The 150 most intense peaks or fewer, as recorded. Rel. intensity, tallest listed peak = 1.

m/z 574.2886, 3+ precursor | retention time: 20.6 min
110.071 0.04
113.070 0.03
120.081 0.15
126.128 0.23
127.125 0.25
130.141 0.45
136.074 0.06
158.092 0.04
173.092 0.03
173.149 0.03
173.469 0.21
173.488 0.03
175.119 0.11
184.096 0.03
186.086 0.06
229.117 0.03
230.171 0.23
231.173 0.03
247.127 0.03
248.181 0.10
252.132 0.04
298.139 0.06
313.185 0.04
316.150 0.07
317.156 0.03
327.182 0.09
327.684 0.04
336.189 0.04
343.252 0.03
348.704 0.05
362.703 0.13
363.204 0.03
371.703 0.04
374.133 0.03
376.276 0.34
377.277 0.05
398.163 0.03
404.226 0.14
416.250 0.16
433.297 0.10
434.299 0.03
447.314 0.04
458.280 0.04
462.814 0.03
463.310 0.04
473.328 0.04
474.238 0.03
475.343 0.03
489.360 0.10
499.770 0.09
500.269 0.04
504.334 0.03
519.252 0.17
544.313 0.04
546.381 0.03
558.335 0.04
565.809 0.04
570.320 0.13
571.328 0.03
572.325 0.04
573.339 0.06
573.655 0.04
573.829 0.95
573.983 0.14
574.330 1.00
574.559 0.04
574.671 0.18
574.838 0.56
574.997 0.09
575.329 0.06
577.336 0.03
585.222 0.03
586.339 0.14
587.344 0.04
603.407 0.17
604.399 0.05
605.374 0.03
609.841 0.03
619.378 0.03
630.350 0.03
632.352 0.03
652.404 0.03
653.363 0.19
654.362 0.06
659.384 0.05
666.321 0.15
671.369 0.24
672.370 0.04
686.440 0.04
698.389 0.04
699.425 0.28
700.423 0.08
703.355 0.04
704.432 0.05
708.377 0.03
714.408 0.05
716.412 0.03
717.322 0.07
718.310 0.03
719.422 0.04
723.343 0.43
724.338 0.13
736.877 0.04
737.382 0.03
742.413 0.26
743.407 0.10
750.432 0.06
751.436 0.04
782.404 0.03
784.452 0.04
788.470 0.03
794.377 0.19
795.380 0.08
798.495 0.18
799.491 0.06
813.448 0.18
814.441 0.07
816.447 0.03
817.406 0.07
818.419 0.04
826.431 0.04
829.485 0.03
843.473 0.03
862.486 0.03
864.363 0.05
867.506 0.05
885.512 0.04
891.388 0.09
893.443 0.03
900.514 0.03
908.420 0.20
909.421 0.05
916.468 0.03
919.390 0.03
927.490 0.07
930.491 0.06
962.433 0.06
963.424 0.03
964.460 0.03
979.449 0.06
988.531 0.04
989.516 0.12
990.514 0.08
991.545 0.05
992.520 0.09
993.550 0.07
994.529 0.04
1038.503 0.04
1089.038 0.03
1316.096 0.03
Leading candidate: [+229.1629]-WPGTAANAGFDQTR
Match confidence: 90%
Other possibilities: none found
Elemental formula: C73[13C]4H114N21[15N]O23; Calculated monoisotopic mass: 1719.8532 Da; Explained intensity: 33%; Bond coverage: 11 of 13; Organism: Chlamydomonas reinhardtii; Stretches of unproven order: P2-G3, Q12-T13
Marked peaks: 120.081 immonium F | 126.128 reporter ion | 127.125 reporter ion | 130.141 reporter ion | 158.092 y1-NH3 | 175.119 y1 | 230.171 cleaved tag | 231.173 cleaved tag iso1 | 404.226 y3 | 416.250 b1 | 519.252 y4 | 570.320 b3 | 571.328 b3 iso1 | 653.363 b4-H2O | 654.362 b4-H2O iso1 | 666.321 y5 | 671.369 b4 | 672.370 b4 iso1 | 723.343 y6 | 742.413 b5 | 794.377 y7 | 795.380 y7 iso1 | 813.448 b6 | 891.388 y8-NH3 | 908.420 y8 | 909.421 y8 iso1 | 927.490 b7 | 962.433 y9-NH3 | 979.449 y9

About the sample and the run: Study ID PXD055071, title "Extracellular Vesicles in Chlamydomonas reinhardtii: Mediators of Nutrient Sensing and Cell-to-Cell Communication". The sample was obtained from Chlamydomonas reinhardtii. Proteins were proteolysed with trypsin. These are HCD spectra acquired on Orbitrap Fusion.